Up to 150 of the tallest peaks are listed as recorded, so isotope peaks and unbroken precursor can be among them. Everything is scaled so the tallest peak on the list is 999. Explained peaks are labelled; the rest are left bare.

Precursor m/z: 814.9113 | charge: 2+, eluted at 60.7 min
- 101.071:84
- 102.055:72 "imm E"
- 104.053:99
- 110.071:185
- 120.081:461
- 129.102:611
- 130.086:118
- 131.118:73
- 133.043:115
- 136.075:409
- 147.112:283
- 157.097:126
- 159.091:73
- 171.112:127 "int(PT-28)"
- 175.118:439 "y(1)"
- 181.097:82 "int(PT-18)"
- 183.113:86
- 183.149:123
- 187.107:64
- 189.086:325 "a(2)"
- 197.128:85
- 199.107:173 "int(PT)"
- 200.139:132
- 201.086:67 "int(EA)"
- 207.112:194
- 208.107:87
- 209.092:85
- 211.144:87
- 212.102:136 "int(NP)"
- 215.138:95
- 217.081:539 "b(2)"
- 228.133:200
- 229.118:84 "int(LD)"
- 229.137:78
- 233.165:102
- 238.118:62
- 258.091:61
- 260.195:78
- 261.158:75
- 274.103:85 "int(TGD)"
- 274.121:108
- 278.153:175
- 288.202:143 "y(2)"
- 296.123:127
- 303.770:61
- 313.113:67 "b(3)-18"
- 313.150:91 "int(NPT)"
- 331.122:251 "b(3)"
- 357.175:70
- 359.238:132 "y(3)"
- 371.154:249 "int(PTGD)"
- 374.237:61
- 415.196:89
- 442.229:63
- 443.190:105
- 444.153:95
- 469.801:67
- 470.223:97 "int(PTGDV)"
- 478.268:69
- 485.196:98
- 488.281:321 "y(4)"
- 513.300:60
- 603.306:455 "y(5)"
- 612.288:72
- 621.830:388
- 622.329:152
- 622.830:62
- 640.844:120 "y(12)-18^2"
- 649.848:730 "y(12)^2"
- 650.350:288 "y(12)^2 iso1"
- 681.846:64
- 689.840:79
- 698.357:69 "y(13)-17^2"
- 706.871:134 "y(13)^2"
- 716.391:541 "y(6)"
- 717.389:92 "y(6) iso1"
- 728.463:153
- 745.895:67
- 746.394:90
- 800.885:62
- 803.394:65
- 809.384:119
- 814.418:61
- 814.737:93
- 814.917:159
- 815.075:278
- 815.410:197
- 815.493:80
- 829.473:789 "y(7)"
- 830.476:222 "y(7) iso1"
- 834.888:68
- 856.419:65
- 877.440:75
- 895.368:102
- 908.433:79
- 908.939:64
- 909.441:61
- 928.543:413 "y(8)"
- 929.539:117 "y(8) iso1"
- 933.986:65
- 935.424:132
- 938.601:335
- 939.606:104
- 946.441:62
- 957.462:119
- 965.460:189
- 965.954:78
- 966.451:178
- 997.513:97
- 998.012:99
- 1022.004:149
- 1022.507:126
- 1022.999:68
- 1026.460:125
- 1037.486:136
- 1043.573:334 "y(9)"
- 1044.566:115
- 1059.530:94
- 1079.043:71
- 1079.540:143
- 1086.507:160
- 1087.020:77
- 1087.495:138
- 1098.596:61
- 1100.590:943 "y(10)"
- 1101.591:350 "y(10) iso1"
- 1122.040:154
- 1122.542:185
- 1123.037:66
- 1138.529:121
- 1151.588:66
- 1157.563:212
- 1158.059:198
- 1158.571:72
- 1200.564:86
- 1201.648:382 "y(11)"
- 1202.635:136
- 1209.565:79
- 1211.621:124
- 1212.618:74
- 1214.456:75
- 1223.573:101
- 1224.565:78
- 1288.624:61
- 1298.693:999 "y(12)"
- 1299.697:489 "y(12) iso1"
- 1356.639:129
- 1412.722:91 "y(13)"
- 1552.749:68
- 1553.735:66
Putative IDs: {"SENPTGDVLLDEALR": "99%"}
Cleavages seen: 13 of 14 | Protein match: Golgi phosphoprotein 3-like (LOC116294632, A0A6P8HRD2) | Measured neutral mass: 1627.808 Da

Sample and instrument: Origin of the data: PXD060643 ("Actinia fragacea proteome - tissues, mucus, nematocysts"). The biological source of the sample is Actinia fragacea. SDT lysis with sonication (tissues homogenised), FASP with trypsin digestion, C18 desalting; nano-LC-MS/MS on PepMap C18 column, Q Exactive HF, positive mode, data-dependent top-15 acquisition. Conditions of this sample: material: nematocysts; extract: SDT buffer protein extract, trypsin digest. Digestion of the proteins employed trypsin. Instrument | Q Exactive HF.